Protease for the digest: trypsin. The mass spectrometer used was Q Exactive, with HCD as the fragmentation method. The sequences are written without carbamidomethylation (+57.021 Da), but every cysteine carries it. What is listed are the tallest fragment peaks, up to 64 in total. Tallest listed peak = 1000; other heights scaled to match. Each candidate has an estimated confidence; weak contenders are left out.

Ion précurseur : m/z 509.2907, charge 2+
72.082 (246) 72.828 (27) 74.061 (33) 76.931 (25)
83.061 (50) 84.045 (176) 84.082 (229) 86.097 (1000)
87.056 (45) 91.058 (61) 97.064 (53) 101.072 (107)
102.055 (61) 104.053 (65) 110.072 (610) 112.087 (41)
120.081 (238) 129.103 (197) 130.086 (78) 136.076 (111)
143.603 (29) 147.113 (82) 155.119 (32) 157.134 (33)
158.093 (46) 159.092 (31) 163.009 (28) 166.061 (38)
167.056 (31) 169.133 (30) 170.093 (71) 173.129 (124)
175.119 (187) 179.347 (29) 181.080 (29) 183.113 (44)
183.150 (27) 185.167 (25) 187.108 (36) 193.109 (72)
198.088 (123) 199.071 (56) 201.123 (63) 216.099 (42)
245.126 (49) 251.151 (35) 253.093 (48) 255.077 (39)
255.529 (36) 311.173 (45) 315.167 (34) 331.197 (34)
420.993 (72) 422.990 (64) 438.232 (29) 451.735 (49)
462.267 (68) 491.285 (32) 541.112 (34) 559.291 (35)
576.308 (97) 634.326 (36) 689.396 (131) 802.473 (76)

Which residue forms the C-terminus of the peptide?
R, that is, arginine.

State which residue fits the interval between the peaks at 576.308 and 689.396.
Subtraction gives 113.088, which matches the residue mass of leucine or isoleucine (L/I) (113.084).

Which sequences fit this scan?
- QSILNSLSR (99%)

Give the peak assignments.
84.045 immonium Q-NH3, 86.097 immonium L/I, 87.056 immonium N, 101.072 a1, 112.087 immonium R-NH3, 158.093 y1-NH3, 175.119 y1, 198.088 b2-H2O, 199.071 b2-NH3, 216.099 b2, 245.126 y2-NH3, 311.173 b3-H2O, 315.167 internal LNS, 462.267 y4, 559.291 y5-NH3, 576.308 y5, 689.396 y6, 802.473 y7

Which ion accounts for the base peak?
The peak at m/z 86.097 belongs to immonium L/I, i.e. the immonium ion of leucine or isoleucine.

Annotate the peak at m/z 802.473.
The signal at m/z 802.473 is annotated y7: the last 7 residues (ILNSLSR), charge 1+.

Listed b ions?
b2.